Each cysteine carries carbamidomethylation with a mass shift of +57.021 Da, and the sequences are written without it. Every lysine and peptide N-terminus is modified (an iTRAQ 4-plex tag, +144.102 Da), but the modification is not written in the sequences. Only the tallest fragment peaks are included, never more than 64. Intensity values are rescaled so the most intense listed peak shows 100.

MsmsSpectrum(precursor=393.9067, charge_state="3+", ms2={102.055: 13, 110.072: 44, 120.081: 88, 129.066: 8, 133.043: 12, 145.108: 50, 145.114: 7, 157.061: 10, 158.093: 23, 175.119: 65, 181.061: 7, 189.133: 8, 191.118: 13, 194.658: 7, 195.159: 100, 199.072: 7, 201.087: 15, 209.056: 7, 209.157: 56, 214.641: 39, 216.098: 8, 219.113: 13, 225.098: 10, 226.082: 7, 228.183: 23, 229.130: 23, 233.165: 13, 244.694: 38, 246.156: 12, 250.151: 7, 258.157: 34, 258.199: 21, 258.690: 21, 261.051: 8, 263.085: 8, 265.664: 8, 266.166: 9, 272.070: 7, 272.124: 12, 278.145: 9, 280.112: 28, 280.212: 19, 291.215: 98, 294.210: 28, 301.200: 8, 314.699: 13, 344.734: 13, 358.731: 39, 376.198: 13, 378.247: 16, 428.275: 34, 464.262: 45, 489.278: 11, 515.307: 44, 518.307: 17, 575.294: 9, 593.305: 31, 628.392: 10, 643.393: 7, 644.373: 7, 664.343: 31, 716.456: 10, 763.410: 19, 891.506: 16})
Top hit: KVAEAFAR - 0.99
Molecular formula: C48[13C]6H90N14[15N]2O13 | Theoretical neutral mass: 1178.7015 Da | Explained intensity: 41% | Cleavages seen: 6 of 7 | Order taken from the database: A5-F6
Annotated peaks: 175.119 = y1 | 246.156 = y2 | 464.262 = y4 | 593.305 = y5 | 664.343 = y6 | 763.410 = y7 | 209.157 = b1(2+) | 258.690 = b2(2+) | 294.210 = b3(2+) | 716.456 = b4 | 358.731 = b4(2+) | 158.093 = y1-NH3 | 229.130 = y2-NH3 | 376.198 = y3-NH3 | 575.294 = y5-H2O | 272.124 = int(AEA) | 102.055 = Imm-E | 120.081 = Imm-F | 145.108 = whole tag

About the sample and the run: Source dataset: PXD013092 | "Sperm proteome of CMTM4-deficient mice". The sample under study is from Mus musculus. The digest was prepared with trypsin. The peptides were measured on Q Exactive.